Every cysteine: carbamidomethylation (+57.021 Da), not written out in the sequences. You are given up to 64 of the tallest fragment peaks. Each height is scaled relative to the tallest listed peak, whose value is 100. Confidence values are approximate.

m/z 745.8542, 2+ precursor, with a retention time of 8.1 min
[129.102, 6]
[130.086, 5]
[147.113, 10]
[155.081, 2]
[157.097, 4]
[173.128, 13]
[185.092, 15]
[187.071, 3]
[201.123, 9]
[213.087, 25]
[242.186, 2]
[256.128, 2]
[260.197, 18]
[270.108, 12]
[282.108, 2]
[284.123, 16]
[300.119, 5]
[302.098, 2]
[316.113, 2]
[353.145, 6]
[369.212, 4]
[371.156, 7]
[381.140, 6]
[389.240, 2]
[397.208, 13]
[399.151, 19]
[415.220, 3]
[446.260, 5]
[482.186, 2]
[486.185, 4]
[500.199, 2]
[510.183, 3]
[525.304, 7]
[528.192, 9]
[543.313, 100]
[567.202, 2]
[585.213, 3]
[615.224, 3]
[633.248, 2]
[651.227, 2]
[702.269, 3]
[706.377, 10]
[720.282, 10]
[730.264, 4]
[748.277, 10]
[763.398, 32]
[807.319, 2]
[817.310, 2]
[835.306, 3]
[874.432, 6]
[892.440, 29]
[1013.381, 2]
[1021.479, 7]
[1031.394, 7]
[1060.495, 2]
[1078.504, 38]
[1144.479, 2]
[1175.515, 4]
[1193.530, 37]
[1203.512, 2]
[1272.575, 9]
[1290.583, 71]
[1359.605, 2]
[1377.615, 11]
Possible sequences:
#1 ISPDGEEGYPGELK | confident
Modifications: none
Precursor error: +0.1 ppm
Explained intensity: 86%
Bond coverage: 13 of 13
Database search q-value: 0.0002
Neutral mass: 1489.694 Da
Order not fixed by the main ion series: none
Annotated peaks: 129.102 is y1-H2O, 130.086 is y1-NH3, 147.113 is y1, 155.081 is int. PG, 157.097 is int. SP-CO, 173.128 is a2, 185.092 is int. SP, 187.071 is int. GE, 201.123 is b2, 213.087 is int. PD, 242.186 is y2-H2O, 260.197 is y2, 270.108 is int. PDG, 282.108 is int. SPD-H2O, 284.123 is int. PGE, 300.119 is int. SPD, 302.098 is int. DGE, 316.113 is int. GEE, 389.240 is y3, 397.208 is int. PGEL, 399.151 is int. PDGE, 446.260 is y4, 525.304 is y5-H2O, 528.192 is int. PDGEE, 543.313 is y5, 585.213 is int. PDGEEG, 706.377 is y6, 763.398 is y7, 874.432 is y8-H2O, 892.440 is y8, 1021.479 is y9, 1060.495 is y10-H2O, 1078.504 is y10, 1175.515 is y11-H2O, 1193.530 is y11, 1272.575 is y12-H2O, 1290.583 is y12, 1359.605 is y13-H2O, 1377.615 is y13

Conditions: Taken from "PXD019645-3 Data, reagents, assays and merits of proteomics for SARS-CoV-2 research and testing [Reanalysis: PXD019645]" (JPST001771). Experimental condition: material: cells. Digestion protease: trypsin. The data come from Orbitrap Fusion Lumos.